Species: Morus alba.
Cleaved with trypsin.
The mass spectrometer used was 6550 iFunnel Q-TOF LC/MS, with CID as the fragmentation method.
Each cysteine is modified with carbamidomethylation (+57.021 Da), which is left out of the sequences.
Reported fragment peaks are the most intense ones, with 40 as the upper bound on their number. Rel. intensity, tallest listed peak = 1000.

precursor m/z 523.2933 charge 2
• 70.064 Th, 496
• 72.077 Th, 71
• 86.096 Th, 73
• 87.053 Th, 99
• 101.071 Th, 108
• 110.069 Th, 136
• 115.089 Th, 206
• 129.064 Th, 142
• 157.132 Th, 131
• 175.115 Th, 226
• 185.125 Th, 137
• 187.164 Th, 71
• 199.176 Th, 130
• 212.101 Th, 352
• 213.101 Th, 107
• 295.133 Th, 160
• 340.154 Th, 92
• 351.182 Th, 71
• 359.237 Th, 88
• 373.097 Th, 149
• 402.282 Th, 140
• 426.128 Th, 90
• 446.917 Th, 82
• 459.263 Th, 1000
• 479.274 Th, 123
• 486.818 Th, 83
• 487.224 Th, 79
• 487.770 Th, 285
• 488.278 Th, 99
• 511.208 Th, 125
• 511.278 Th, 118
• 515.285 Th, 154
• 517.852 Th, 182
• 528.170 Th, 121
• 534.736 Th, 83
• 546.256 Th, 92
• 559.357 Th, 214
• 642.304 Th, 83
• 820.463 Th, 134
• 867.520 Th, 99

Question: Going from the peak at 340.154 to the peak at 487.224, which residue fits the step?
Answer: The residue mass of phenylalanine (F) is 147.068, which matches the gap of 147.070.

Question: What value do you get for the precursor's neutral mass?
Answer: Result 1044.572 Da; calc: (m/z − 1.00728) × 2.

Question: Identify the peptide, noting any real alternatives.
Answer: AGPNFSLAIR (near certain)

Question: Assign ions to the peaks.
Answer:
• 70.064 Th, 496 imm. P
• 72.077 Th, 71 unassigned
• 86.096 Th, 73 imm. L/I
• 87.053 Th, 99 unassigned
• 101.071 Th, 108 a2
• 110.069 Th, 136 unassigned
• 115.089 Th, 206 unassigned
• 129.064 Th, 142 b2
• 157.132 Th, 131 internal-LA-28
• 175.115 Th, 226 y1
• 185.125 Th, 137 internal-LA
• 187.164 Th, 71 unassigned
• 199.176 Th, 130 unassigned
• 212.101 Th, 352 internal-PN
• 213.101 Th, 107 unassigned
• 295.133 Th, 160 unassigned
• 340.154 Th, 92 b4
• 351.182 Th, 71 unassigned
• 359.237 Th, 88 y3
• 373.097 Th, 149 unassigned
• 402.282 Th, 140 unassigned
• 426.128 Th, 90 unassigned
• 446.917 Th, 82 unassigned
• 459.263 Th, 1000 y8^2
• 479.274 Th, 123 unassigned
• 486.818 Th, 83 unassigned
• 487.224 Th, 79 b5
• 487.770 Th, 285 y9^2
• 488.278 Th, 99 unassigned
• 511.208 Th, 125 unassigned
• 511.278 Th, 118 unassigned
• 515.285 Th, 154 unassigned
• 517.852 Th, 182 unassigned
• 528.170 Th, 121 unassigned
• 534.736 Th, 83 unassigned
• 546.256 Th, 92 unassigned
• 559.357 Th, 214 y5
• 642.304 Th, 83 unassigned
• 820.463 Th, 134 y7
• 867.520 Th, 99 unassigned

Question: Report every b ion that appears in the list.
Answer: b2, b4 and b5.